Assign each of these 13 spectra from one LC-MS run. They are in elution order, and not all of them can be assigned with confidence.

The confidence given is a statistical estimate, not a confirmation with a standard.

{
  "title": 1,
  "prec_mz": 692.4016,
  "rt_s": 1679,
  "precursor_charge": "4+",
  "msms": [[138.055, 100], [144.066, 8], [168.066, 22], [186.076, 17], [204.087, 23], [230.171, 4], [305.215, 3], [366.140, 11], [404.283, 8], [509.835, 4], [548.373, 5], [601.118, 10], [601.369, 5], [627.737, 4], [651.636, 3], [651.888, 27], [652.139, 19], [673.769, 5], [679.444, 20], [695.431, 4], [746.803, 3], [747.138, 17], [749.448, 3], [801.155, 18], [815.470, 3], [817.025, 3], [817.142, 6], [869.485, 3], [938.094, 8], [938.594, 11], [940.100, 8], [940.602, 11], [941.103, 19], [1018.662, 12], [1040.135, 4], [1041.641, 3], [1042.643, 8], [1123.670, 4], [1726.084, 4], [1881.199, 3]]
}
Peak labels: nothing assigned
Best candidate: unidentified

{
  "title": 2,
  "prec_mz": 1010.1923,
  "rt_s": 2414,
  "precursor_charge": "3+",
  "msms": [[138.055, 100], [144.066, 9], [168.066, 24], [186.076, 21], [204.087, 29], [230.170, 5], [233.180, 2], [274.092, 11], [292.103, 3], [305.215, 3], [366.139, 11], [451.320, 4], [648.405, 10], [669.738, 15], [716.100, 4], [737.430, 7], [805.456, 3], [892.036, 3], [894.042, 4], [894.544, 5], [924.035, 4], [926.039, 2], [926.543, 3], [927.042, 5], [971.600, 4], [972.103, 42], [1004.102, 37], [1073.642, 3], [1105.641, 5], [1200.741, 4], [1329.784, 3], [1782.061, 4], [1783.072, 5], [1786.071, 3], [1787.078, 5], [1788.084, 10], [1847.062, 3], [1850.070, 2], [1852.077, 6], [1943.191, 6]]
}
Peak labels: nothing assigned
Best candidate: not identified

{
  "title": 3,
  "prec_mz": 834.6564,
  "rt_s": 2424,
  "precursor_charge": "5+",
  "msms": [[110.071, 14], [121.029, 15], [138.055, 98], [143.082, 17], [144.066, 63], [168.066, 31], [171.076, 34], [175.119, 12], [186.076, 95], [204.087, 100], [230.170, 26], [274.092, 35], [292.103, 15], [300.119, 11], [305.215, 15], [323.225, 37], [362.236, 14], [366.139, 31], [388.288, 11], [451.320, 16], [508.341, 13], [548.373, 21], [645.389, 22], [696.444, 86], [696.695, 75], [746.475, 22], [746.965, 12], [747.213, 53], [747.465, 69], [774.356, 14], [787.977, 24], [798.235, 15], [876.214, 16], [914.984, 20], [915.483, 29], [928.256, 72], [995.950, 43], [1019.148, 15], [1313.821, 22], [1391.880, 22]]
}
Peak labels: nothing assigned
Best candidate: no reliable match

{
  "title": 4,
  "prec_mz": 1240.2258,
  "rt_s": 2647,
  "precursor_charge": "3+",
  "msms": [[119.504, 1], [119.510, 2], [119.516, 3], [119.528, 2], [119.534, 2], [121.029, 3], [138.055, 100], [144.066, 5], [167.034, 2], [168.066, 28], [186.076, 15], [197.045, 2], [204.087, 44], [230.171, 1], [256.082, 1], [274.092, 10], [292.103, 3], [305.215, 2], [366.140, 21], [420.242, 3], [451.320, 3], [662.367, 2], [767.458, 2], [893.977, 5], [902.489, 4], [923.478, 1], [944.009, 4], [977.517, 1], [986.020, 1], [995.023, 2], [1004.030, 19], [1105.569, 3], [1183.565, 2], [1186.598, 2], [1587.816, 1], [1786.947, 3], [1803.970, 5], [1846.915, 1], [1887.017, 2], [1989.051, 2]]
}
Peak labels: y1 +K[TMTpro] at 451.320; y4 +STQ at 767.458; b1 +[TMTpro]-D at 420.242; b3 +IE at 662.367; b5 +NF at 923.478; ox HexNAc fragment at 138.055; ox HexNAc fragment at 144.066; ox HexNAc-2H2O at 168.066; ox HexNAc-H2O at 186.076; ox HexNAc at 204.087; ox NeuAc-H2O at 274.092; ox NeuAc at 292.103; ox HexHexNAc at 366.140; Y0 2+ at 902.489; Y1 2+ at 1004.030; Y2 2+ at 1105.569; Y3 2+ at 1186.598; Y0 at 1803.970; intact tag at 305.215
Best candidate: [TMTpro]-DIENFN[Glycan:HexNAc4Hex5NeuAc1]STQK[TMTpro] at M+1
Probability: 0.90
Alternatives: none
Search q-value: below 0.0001 | Taxon: Homo sapiens | Order not shown by the fragments: I2-E3, N4-F5, S7-Q9

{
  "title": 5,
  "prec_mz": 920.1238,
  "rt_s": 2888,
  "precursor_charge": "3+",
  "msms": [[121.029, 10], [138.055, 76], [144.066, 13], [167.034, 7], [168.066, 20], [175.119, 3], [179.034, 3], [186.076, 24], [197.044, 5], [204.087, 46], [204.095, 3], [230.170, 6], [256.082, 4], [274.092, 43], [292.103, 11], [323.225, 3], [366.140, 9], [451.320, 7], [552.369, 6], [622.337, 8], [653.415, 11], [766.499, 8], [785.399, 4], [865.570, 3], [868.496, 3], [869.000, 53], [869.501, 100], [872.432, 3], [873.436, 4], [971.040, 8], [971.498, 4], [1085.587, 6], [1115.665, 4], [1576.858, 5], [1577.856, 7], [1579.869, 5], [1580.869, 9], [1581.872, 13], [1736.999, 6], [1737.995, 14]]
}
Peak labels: y1 +K[TMTpro] at 451.320; y2 +T at 552.369; y3 +T at 653.415; y4 +L at 766.499; y5 +V at 865.570; y7 +YS at 1115.665; b3 +[TMTpro]-TTD at 622.337; b4 +Y at 785.399; b5 +S at 872.432; b6 +V at 971.498; ox HexNAc fragment at 138.055; ox HexNAc fragment at 144.066; ox HexNAc-2H2O at 168.066; ox HexNAc-H2O at 186.076; ox HexNAc at 204.087; ox NeuAc-H2O at 274.092; ox NeuAc at 292.103; ox HexHexNAc at 366.140; Y0 2+ at 869.000; Y0 at 1736.999; Y0 2+ 13C at 869.501
Best candidate: [TMTpro]-TTDYSVLTTK[TMTpro] and O-linked sugar of composition HexNAc2Hex2NeuAc1 (+1021.360 Da), position not fixed by the fragments
Probability: 0.90
Alternatives: none

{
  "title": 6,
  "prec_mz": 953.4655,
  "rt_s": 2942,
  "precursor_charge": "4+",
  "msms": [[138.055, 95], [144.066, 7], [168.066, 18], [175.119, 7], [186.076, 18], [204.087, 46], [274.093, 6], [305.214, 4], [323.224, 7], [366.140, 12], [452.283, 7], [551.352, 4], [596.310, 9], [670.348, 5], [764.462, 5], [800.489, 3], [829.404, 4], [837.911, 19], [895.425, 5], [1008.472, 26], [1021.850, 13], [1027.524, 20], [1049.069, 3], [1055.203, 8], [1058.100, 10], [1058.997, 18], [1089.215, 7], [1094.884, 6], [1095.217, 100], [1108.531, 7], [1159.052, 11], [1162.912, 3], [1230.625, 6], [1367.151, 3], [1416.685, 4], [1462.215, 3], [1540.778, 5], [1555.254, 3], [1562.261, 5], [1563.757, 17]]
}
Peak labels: y1 +R at 175.119; y11 at 1230.625; y14 2+ +QC[Carbamidomethyl]R at 837.911; y15 2+ +D at 895.425; y17 2+ +PE at 1008.472; y18 2+ +T at 1058.997; y19 2+ +V at 1108.531; y20 2+ +T at 1159.052; b1 +[TMTpro]-F at 452.283; b2 +V at 551.352; b4 +NV at 764.462; y14-NH3 2+ at 829.404; ox HexNAc fragment at 138.055; ox HexNAc fragment at 144.066; ox HexNAc-2H2O at 168.066; ox HexNAc-H2O at 186.076; ox HexNAc at 204.087; ox HexHexNAc at 366.140; Y0 3+ at 1027.524; Y1 3+ at 1095.217; Y2 3+ at 1162.912; Y0 2+ at 1540.778; intact tag at 305.214
Best candidate: [TMTpro]-FVNVTVTPEDQC[Carbamidomethyl]RPNNVC[Carbamidomethyl]TGVLTR carrying about 730 Da of N-glycan of unsettled composition
Probability: 0.90
Alternatives: none

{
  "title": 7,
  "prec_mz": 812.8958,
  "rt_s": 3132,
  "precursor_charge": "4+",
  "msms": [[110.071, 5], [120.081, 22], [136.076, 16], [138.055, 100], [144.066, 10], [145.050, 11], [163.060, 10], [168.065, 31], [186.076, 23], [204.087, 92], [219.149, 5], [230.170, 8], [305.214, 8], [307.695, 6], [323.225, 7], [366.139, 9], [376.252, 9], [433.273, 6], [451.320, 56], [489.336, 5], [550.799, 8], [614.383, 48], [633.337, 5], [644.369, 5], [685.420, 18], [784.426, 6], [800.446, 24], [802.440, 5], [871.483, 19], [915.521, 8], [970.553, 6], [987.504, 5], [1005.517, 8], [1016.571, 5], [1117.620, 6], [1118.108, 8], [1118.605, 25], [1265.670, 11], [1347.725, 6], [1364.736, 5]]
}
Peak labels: y1 +K[TMTpro] at 451.320; y2 +Y at 614.383; y2 2+ at 307.695; y3 +A at 685.420; y4 +D at 800.446; y5 +A at 871.483; y6 +V at 970.553; y7 +F at 1117.620; b1 +[TMTpro]-A at 376.252; b2 +G at 433.273; b4 +PN at 644.369; b6 +GT at 802.440; b7 +L at 915.521; b11 at 1347.725; y7-NH3 2+ at 550.799; b6-H2O at 784.426; ox HexNAc fragment at 138.055; ox HexNAc fragment at 144.066; ox HexNAc-2H2O at 168.065; ox HexNAc-H2O at 186.076; ox HexNAc at 204.087; ox HexHexNAc at 366.139; Y0 2+ at 1016.571; Y1 2+ at 1118.108; immonium F at 120.081; immonium Y at 136.076; intact tag at 305.214
Best candidate: [TMTpro]-AGPN[Glycan:HexNAc2Hex5]GTLFVADAYK[TMTpro]
Probability: 0.90
Alternatives: none
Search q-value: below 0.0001 | Taxon: Homo sapiens | Order not shown by the fragments: P3-N4, G5-T6

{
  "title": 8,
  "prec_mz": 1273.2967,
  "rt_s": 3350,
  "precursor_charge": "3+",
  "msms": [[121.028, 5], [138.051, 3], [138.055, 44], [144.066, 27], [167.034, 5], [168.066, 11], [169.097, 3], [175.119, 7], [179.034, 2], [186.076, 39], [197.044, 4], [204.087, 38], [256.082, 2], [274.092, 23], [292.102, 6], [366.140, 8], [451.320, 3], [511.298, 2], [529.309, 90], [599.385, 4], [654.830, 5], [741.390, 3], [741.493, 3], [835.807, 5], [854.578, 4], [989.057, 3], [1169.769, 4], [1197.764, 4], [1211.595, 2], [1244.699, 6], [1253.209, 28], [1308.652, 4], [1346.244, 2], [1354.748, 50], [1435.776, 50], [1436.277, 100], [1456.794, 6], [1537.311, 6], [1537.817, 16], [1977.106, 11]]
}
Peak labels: nothing assigned
Best candidate: not identified

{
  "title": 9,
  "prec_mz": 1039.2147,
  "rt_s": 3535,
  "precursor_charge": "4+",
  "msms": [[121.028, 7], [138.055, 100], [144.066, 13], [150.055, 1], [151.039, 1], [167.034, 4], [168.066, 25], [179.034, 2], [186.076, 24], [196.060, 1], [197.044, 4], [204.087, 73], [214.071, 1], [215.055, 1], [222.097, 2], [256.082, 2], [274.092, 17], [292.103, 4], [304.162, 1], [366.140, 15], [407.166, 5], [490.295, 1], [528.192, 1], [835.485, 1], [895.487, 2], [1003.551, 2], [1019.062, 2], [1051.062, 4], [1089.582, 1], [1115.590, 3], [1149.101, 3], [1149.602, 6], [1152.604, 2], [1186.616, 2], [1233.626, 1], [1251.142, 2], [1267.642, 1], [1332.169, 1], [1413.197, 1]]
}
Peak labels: nothing assigned
Best candidate: none found

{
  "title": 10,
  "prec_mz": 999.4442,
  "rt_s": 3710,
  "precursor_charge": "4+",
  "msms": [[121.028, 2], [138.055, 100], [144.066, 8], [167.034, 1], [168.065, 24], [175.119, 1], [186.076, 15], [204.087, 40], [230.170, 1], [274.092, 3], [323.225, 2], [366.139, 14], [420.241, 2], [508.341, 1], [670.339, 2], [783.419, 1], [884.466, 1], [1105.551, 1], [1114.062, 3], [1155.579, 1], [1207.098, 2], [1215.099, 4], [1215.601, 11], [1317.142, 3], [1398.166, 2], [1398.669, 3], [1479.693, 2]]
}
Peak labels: nothing assigned
Best candidate: no confident match

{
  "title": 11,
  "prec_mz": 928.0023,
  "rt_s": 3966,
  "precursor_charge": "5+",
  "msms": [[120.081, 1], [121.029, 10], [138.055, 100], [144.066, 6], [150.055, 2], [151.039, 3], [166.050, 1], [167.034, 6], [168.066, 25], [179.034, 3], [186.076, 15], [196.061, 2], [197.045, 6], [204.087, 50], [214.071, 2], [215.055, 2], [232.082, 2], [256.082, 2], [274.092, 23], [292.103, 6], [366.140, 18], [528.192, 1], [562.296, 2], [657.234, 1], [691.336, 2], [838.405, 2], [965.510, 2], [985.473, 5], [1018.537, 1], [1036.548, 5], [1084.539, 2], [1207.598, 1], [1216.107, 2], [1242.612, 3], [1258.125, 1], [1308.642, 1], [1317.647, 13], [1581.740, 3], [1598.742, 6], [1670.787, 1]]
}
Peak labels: y5 at 562.296; y6 +E at 691.336; y7 +F at 838.405; y8 +F at 985.473; y9 +V at 1084.539; y11 +SA at 1242.612; y15 at 1598.742; ox HexNAc fragment at 138.055; ox HexNAc fragment at 144.066; ox HexNAc-2H2O at 168.066; ox HexNAc-H2O at 186.076; ox HexNAc at 204.087; ox NeuAc-H2O at 274.092; ox NeuAc at 292.103; ox HexHexNAc at 366.140; ox Hex2HexNAc at 528.192; ox HexHexNAcNeuAc at 657.234; Y0 2+ at 1216.107; Y1 2+ at 1317.647; immonium F at 120.081
Best candidate: [TMTpro]-EN[Glycan:HexNAc4Hex5NeuAc2]LTAPGSDSAVFFEQGTTR
Probability: 0.90
Alternatives: none
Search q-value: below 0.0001 | Taxon: Homo sapiens | Order not shown by the fragments: E1-A5, P6-D9, S10-A11, Q16-R20

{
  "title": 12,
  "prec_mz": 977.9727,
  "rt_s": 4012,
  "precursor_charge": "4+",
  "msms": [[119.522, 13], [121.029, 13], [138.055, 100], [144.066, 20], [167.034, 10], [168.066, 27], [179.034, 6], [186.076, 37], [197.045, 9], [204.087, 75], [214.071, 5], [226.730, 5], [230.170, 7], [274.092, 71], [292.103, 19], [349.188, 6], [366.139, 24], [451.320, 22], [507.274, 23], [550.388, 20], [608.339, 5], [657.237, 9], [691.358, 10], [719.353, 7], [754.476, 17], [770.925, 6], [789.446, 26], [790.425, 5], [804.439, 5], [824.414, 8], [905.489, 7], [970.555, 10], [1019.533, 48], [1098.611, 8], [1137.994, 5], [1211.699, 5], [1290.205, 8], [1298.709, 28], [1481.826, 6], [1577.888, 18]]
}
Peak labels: y1 +K[TMTpro] at 451.320; y2 +V at 550.388; y4 +GF at 754.476; y6 +TD at 970.555; y7 +Q at 1098.611; y8 +I at 1211.699; y12 at 1577.888; y12 2+ at 789.446; b2 +[TMTpro]-SD at 507.274; b4 +PS at 691.358; b5 +L at 804.439; b6 +T at 905.489; b7 +N at 1019.533; ox HexNAc fragment at 138.055; ox HexNAc fragment at 144.066; ox HexNAc-2H2O at 168.066; ox HexNAc-H2O at 186.076; ox HexNAc at 204.087; ox NeuAc-H2O at 274.092; ox NeuAc at 292.103; ox HexHexNAc at 366.139; ox HexHexNAcNeuAc at 657.237; Y0 2+ at 1298.709; internal PPATIQ at 608.339
Best candidate: [TMTpro]-SDPSLTNPPATIQTDGFVK[TMTpro] and O-linked sugar of composition HexNAc2Hex2NeuAc2 (+1312.455 Da), position not fixed by the fragments
Probability: 0.90
Alternatives: none

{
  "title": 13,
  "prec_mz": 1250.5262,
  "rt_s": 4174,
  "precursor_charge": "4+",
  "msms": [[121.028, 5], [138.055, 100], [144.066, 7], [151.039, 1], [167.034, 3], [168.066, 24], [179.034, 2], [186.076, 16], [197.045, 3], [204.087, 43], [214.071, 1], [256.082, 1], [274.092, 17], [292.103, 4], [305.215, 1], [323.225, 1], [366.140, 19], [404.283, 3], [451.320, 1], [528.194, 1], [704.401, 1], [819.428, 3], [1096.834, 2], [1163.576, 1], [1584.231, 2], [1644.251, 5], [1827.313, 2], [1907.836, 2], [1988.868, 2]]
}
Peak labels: nothing assigned
Best candidate: unassigned

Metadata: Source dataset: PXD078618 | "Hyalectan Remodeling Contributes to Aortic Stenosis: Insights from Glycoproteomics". The origin of the sample is Homo sapiens. Guanidine HCl extracts of valve leaflets; reduction, alkylation, trypsin/LysC digestion, C18 cleanup, TMTpro 16plex labelling, HILIC-Z glycopeptide enrichment into 16 fractions; nanoLC C18 on Orbitrap Ascend with HCD-alt-EThcD. The sample: material: aortic valve leaflet; extract: guanidine HCl extract, glycopeptide enriched (HILIC-Z); multiplexed groups: control valve, noncalcified and calcified regions of diseased valve, pooled reference. Cleavage enzyme: trypsin. The spectra come from Orbitrap Ascend, and fragmentation was by HCD.